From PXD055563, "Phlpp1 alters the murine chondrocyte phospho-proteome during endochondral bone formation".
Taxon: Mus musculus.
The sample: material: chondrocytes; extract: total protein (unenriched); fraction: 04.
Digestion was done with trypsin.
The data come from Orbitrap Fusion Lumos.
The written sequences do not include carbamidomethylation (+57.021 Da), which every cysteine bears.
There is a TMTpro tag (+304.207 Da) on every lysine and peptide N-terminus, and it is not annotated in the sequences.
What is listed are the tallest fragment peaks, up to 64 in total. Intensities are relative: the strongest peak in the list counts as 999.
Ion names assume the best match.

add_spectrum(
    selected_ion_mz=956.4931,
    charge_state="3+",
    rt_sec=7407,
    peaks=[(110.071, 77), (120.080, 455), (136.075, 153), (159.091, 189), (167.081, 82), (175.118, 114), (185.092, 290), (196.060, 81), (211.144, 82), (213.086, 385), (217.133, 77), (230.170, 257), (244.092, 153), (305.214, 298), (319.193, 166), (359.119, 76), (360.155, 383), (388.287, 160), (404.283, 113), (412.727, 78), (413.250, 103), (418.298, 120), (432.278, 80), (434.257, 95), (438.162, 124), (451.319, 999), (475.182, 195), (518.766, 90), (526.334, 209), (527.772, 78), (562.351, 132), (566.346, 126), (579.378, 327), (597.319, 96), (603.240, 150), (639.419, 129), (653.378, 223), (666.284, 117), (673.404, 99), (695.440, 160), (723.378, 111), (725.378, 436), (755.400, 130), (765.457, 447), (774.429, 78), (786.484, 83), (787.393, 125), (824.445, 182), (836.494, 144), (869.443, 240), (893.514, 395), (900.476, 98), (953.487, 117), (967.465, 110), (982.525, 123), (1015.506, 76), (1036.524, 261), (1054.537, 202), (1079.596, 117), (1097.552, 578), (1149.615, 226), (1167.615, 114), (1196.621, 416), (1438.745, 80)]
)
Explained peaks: {"Y immonium": 136.075, "cleaved tag": 305.214, "b1": 434.257, "y1": 451.319, "y2": 566.346, "b2": 597.319, "y3": 653.378, "b3": 725.378, "b4": 824.445, "b5": 953.487, "b6-H2O": 1036.524, "b6": 1054.537, "b7-H2O": 1149.615, "b7": 1167.615}
Best hit: EYQVETIVDTLCTNMLSDK (confident)
Modified residues: only the fixed ones | Elemental formula: C111[13C]14H205N25[15N]4O42S2 | Calculated monoisotopic mass: 2866.4589 Da | Error: -0.5 ppm | Intensity explained: 29% | Bond coverage: 10 of 18 | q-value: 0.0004 | From protein: Cullin-associated NEDD8-dissociated protein 1 (Cand1, Q6ZQ38) | Protein's organism: Mus musculus | Neutral mass: 2866.457 Da